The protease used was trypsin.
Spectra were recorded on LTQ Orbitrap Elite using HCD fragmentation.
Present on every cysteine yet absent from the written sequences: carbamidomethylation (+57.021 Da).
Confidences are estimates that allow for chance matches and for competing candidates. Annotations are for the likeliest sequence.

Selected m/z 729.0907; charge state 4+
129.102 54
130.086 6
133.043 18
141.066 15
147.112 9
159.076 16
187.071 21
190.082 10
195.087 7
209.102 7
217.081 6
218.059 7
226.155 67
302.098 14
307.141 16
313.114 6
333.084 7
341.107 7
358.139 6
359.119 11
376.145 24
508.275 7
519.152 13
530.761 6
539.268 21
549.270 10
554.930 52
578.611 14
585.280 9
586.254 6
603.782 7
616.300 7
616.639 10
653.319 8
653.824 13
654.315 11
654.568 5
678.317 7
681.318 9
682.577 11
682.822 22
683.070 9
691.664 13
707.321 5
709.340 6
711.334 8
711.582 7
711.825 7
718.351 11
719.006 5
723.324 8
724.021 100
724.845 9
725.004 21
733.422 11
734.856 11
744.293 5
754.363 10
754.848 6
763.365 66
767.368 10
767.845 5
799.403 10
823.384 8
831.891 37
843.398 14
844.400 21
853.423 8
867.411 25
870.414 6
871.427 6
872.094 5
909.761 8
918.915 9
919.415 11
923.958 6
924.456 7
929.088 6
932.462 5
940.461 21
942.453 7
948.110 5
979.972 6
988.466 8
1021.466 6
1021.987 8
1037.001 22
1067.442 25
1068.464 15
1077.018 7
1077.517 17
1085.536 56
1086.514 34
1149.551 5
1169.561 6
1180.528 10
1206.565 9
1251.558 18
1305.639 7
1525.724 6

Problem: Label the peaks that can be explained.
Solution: 129.102 (y1-18) | 130.086 (y1-17) | 133.043 (immonium C(cam)) | 147.112 (y1) | 159.076 (a2) | 187.071 (b2) | 195.087 (HG internal) | 209.102 (AH internal) | 218.059 (GC internal) | 226.155 (PK internal) | 302.098 (b3) | 307.141 (y2) | 333.084 (DGC internal) | 341.107 (b4-18) | 359.119 (b4) | 508.275 (PPEIA internal) | 519.152 (b5) | 530.761 (y8-17^2+) | 539.268 (y8^2+) | 554.930 (y13^3+) | 578.611 (y14^3+) | 603.782 (y9^2+) | 616.300 (y15^3+) | 616.639 (y15^3+ isotope) | 653.319 (y10^2+) | 682.577 (y23^4+) | 682.822 (y23^4+ isotope) | 683.070 (y23^4+ 2nd isotope) | 691.664 (y17^3+) | 711.334 (y24^4+) | 711.582 (y24^4+ isotope) | 723.324 (b14^2+) | 724.021 (y18^3+) | 724.845 (precursor-17^4+) | 734.856 (y11^2+) | 744.293 (b7) | 754.363 (y5) | 754.848 (y12-17^2+) | 763.365 (y12^2+) | 823.384 (y13-17^2+) | 831.891 (y13^2+) | 853.423 (y6) | 867.411 (y14^2+) | 871.427 (y22^3+) | 909.761 (y23^3+) | 918.915 (b17^2+) | 919.415 (b17^2+ isotope) | 923.958 (y15^2+) | 924.456 (y15^2+ isotope) | 940.461 (y7) | 948.110 (y24^3+) | 979.972 (y16-17^2+) | 988.466 (y16^2+) | 1037.001 (y17^2+) | 1067.442 (b10) | 1077.018 (y18-17^2+) | 1077.517 (y8) | 1085.536 (y18^2+) | 1149.551 (b21-18^2+) | 1180.528 (b11) | 1206.565 (y9) | 1251.558 (b12) | 1305.639 (y10) | 1525.724 (y12)

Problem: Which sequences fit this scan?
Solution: ADDGCPKPPEIAHGYVEHSVRYQCK [0.99]